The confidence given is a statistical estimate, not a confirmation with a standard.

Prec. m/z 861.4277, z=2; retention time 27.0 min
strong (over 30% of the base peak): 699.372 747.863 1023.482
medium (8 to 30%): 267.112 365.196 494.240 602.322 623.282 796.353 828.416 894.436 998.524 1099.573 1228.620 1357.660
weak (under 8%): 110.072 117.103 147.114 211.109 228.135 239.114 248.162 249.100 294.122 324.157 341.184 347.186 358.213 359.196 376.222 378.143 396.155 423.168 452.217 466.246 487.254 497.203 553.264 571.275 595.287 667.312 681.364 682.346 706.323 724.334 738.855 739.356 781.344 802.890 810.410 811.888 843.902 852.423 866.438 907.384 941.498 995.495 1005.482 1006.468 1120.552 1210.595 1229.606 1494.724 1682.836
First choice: VQHEETGLEPPEQTK, probability 0.99
From protein: Sterile alpha motif domain-containing protein 15 (SAMD15, Q9P1V8)
Species: Homo sapiens
Neutral mass: 1720.841 Da
Peaks accounted for: y1 (147.114); y2 (248.162); y3 (376.222); y5 (602.322); y6 (699.372); y7 (828.416); y8 (941.498); y9 (998.524); y10 (1099.573); y11 (1228.620); y12 (1357.660); y13 (1494.724); y13++ (747.863); y14++ (811.888); b2 (228.135); b3 (365.196); b4 (494.240); b5 (623.282); b6 (724.334); b7 (781.344); b8 (894.436); b9 (1023.482); y3-H2O (358.213); y3-NH3 (359.196); y4-H2O (487.254); y6-H2O (681.364); y6-NH3 (682.346); y7-H2O (810.410); y11-H2O (1210.595); y13-H2O++ (738.855); y13-NH3++ (739.356); y14-H2O++ (802.890); b2-NH3 (211.109); b3-H2O (347.186); b6-H2O (706.323); b9-H2O (1005.482); a4 (466.246); a5 (595.287); a8 (866.438); precursor-H2O++ (852.423); int HE-CO (239.114); int HE-H2O (249.100); int HE (267.112); int EPP (324.157); int HEE-H2O (378.143); int HEE (396.155); int PPEQ (452.217); int HEET (497.203); int PPEQT (553.264); imm. H (110.072)

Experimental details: Sample origin: Homo sapiens. The enzyme used for digestion was trypsin. Frag. method: HCD.